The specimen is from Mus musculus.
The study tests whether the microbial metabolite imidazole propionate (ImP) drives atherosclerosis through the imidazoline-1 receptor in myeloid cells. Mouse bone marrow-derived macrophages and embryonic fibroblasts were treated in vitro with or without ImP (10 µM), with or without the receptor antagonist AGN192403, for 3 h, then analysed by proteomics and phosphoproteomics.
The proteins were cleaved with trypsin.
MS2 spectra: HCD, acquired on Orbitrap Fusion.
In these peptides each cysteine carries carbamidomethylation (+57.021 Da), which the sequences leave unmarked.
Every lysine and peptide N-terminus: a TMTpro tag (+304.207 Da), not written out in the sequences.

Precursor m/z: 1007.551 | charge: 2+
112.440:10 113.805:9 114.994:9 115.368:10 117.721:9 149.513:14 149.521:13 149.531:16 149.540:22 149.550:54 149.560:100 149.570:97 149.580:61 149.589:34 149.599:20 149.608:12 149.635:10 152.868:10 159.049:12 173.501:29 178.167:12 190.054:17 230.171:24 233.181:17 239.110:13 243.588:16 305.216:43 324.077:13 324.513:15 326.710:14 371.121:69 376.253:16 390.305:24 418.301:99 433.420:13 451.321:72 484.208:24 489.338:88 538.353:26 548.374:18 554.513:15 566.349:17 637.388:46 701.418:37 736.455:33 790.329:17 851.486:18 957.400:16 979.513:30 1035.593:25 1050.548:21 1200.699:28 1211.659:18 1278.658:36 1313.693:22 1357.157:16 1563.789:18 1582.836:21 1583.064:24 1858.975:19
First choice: LAPDYDALDVAN(+0.98)K
Confidence in the match: firm
PTMs: deamidation on N12
Explained intensity: 36%
Cleavages seen: 10 of 12
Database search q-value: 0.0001
From protein: Large ribosomal subunit protein uL23 (Rpl23a, P62751)
Taxon: Mus musculus
Observed mass: 2013.087 Da
Stretches of unproven order: P3-D4, Y5-D6
Interpreted peaks: 418.301 = b1 | 489.338 = b2 | 451.321 = y1 | 637.388 = y3 | 305.216 = whole tag | 701.418 = b4 | 1278.658 = b9 | 736.455 = y4 | 979.513 = b6 | 390.305 = a1 | 1313.693 = y9 | 1050.548 = b7 | 1563.789 = b12 | 851.486 = y5 | 566.349 = y2